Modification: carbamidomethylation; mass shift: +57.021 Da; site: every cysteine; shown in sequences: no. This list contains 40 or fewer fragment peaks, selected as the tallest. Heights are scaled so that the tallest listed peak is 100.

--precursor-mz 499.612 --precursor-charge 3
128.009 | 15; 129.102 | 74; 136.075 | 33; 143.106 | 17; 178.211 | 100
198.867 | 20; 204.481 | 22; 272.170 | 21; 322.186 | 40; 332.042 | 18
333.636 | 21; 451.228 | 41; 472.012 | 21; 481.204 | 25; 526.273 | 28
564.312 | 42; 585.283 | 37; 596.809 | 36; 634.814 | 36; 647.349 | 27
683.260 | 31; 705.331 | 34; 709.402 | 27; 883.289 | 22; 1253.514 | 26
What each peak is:
322.186 → y2
451.228 → y3
564.312 → y4
647.349 → b5
136.075 → immonium Y
Peptide call: VRDYLGTKIEFR 90%
PTMs: none | Molecular formula: C68H109N19O19 | Share of listed intensity explained: 23% | Taxon: Mycolicibacterium smegmatis | Observed mass: 1495.814 Da | Order not shown by the fragments: V1-L5, G6-K8, F11-R12

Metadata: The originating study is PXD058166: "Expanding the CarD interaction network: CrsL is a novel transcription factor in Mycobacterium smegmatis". Sample organism: Mycolicibacterium smegmatis. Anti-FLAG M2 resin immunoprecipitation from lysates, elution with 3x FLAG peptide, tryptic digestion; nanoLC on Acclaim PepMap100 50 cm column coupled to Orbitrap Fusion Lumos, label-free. The sample: material: cells; genotype: wild type (untagged); time: stationary phase (24 h); medium: Middlebrook 7H9 with 0.2% glycerol and 0.05% Tween 80; extract: anti-FLAG immunoprecipitation eluate. Proteins were cut into peptides with trypsin. The spectra come from Orbitrap Fusion Lumos, and fragmentation was by HCD.